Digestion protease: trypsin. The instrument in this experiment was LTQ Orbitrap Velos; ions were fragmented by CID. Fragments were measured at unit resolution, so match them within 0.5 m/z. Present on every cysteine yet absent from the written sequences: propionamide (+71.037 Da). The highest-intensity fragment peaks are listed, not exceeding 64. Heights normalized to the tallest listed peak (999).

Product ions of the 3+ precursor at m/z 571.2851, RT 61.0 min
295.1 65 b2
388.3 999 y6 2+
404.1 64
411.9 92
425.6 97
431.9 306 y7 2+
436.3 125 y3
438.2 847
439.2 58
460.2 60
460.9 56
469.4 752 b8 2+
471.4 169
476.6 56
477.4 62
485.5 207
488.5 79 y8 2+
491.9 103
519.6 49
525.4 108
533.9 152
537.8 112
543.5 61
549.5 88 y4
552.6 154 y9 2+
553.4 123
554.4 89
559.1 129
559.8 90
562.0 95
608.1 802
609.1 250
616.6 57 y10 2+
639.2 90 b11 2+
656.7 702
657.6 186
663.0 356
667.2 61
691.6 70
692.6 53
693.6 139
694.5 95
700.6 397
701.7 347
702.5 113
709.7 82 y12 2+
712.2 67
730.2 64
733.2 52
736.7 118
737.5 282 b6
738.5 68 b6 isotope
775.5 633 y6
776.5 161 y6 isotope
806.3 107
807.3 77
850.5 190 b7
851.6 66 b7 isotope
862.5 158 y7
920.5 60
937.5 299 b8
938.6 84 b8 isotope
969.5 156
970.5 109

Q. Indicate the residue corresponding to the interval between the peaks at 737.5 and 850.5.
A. The difference is 113.0, which corresponds to leucine or isoleucine (L/I), residue mass 113.1.

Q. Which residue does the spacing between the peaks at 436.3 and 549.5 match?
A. The distance between the peaks is 113.2, which fits the residue mass of leucine or isoleucine (L/I), 113.1.

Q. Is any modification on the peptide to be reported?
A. No.

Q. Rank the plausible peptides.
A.
1) FFEGQQLSPEIFNR (99%)

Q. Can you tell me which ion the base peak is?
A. At m/z 388.3 the ion is y6 2+, which denotes the last 6 residues (PEIFNR), charge 2+.

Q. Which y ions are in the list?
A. y3, y4, y6, y7, y8, y9, y10 and y12.

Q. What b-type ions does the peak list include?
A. b2, b6, b7, b8 and b11.

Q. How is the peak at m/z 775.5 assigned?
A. m/z 775.5, ion y6, the last 6 residues (PEIFNR), charge 1+.